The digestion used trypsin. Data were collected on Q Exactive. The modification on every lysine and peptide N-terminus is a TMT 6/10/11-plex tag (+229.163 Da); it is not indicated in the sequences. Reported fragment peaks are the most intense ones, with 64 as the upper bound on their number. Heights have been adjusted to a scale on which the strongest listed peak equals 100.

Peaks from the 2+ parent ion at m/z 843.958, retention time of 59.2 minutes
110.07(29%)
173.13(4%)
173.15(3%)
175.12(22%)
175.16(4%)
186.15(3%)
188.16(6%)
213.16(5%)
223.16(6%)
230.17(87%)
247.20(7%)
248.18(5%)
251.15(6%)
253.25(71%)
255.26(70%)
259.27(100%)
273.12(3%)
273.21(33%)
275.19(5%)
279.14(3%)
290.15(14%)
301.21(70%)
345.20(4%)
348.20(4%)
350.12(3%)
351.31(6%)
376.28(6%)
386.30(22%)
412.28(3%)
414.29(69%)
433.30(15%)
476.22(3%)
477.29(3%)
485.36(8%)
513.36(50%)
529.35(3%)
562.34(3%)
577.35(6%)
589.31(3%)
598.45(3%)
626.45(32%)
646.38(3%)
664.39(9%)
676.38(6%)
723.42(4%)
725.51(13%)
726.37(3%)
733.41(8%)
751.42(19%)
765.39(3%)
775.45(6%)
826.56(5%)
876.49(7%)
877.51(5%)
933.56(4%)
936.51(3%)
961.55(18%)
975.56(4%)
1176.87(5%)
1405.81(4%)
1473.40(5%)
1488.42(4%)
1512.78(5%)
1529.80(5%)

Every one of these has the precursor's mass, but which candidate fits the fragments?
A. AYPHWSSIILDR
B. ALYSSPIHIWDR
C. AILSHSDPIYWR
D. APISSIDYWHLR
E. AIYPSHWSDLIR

Chosen: B (ALYSSPIHIWDR).

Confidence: high
Labelled peaks: tag ion (230.17) | b1 (301.21) | b2 (414.29) | a1 (273.21) | imm. H (110.07) | y1 (175.12) | a2 (386.30) | b5 (751.42) | b7 (961.55) | y2 (290.15) | b4 (664.39) | b5-H2O (733.41) | b3 (577.35) | a7 (933.56) | a5 (723.42) | internal PIH (348.20) | y7 (936.51) | y5 (726.37) | y2-NH3 (273.12) | y4 (589.31) | y3 (476.22) | b4-H2O (646.38)